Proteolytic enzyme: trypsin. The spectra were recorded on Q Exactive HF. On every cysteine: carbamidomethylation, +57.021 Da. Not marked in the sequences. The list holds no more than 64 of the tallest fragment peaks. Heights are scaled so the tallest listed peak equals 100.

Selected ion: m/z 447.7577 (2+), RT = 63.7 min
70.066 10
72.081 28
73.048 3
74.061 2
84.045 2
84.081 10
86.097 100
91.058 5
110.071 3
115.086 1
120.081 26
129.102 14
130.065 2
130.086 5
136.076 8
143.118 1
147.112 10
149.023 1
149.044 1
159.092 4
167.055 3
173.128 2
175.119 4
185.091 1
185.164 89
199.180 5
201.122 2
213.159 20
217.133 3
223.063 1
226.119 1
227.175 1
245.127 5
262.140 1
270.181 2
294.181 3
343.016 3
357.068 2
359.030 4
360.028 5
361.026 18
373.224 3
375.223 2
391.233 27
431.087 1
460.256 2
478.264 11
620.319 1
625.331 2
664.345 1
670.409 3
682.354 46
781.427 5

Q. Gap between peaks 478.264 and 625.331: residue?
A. A difference of 147.067 is observed; it matches phenylalanine (F), residue mass 147.068.

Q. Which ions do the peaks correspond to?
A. 147.112 y1 | 294.181 y2 | 391.233 y3 | 478.264 y4 | 625.331 y5 | 682.354 y6 | 781.427 y7 | 213.159 b2 | 270.181 b3 | 129.102 y1-H2O | 130.086 y1-NH3 | 373.224 y3-H2O | 460.256 y4-H2O | 664.345 y6-H2O | 185.164 a2 | 185.091 SP internal | 217.133 PF-CO internal | 245.127 PF internal | 70.066 immonium P | 72.081 immonium V | 84.081 immonium K-NH3 | 86.097 immonium L/I | 120.081 immonium F

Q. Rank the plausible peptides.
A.
1) LVGFSPFK 99%

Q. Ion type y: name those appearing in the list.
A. y1, y2, y3, y4, y5, y6 and y7.

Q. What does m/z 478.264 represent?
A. m/z 478.264 is identified as y4, representing the last 4 residues (SPFK), charge 1+.

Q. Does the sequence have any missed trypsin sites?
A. No site was missed.